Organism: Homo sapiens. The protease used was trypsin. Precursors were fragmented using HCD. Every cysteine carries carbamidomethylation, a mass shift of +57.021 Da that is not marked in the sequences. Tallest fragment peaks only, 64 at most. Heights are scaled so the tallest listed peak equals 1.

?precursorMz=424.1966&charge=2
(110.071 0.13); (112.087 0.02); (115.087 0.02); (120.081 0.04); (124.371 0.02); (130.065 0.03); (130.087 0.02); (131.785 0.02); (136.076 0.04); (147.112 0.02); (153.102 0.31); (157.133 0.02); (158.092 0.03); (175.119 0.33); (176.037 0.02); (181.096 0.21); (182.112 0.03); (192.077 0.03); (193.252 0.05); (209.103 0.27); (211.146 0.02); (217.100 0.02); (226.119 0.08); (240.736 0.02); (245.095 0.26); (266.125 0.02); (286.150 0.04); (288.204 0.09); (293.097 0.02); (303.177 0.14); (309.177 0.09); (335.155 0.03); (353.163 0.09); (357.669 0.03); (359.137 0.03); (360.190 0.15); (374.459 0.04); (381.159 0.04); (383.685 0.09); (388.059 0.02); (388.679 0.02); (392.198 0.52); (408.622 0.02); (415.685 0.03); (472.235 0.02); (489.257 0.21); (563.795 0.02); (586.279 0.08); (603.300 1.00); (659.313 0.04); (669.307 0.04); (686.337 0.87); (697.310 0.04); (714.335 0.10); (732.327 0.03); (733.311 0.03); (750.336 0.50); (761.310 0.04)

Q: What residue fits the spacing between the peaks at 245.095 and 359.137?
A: The peaks are 114.042 apart, matching asparagine (N) with residue mass 114.043.

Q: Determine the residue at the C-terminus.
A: R, arginine.

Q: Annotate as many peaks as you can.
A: 175.119 = y1; 303.177 = y2; 489.257 = y3; 603.300 = y4; 750.336 = y5; 245.095 = b2; 359.137 = b3; 158.092 = y1-17; 286.150 = y2-17; 472.235 = y3-17; 586.279 = y4-17; 686.337 = y5-64; 733.311 = y5-17; 181.096 = b2-64; 217.100 = a2; 392.198 = precursor-64^2; 415.685 = precursor-17^2; 112.087 = imm. R-17

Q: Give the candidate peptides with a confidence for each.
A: PM[Oxidation]NWQR [0.99]